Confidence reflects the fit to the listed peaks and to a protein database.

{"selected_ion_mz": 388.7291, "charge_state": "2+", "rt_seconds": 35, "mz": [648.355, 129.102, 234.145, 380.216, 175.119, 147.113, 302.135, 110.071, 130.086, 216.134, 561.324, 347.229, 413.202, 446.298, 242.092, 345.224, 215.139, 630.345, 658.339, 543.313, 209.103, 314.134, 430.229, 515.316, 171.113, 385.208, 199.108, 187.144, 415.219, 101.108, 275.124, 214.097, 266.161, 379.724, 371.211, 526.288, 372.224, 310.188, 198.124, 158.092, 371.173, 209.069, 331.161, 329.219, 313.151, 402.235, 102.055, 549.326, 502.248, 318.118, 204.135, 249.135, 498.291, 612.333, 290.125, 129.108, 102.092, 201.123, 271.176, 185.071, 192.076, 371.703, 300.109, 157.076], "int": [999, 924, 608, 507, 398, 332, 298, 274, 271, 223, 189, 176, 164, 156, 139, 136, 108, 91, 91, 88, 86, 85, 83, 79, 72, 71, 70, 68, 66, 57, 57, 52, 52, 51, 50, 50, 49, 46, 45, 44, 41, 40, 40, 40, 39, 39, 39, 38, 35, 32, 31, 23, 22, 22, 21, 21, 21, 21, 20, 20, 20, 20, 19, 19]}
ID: KSDVISK
Match probability: 99%
Modified residues: none; Precursor error: -0.4 ppm; Backbone bonds with an ion: 6 of 6; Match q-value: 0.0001; Source protein: Coenzyme Q-binding protein COQ10 homolog B, mitochondrial (COQ10B, Q9H8M1); Residues: 110-116; Organism: Homo sapiens; Residues the ladder does not order: none
Marked peaks: 101.11: a1, 129.10: y1-18, 130.09: y1-17, 147.11: y1, 198.12: b2-18, 199.11: b2-17, 201.12: int IS, 215.14: y4-17^2, 216.13: b2, 234.15: y2, 302.14: int SDV, 313.15: b3-18, 314.13: b3-17, 329.22: y3-18, 331.16: b3, 347.23: y3, 379.72: parent-18^2, 380.22: parent-17^2, 402.24: a4, 413.20: b4-17, 415.22: int SDVI, 430.23: b4, 446.30: y4, 515.32: a5, 526.29: b5-17, 543.31: b5, 561.32: y5, 612.33: b6-18, 630.35: b6, 648.36: y6

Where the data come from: Source species: Homo sapiens. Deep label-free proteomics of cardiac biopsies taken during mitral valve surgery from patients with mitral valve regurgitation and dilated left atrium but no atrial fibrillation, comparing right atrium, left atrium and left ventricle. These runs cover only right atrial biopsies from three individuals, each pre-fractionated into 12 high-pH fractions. Sample conditions: material: right atrium biopsy; clinical group: mitral valve regurgitation; fraction: 7. Protease: trypsin. Acquisition details: instrument Q Exactive, fragmentation HCD.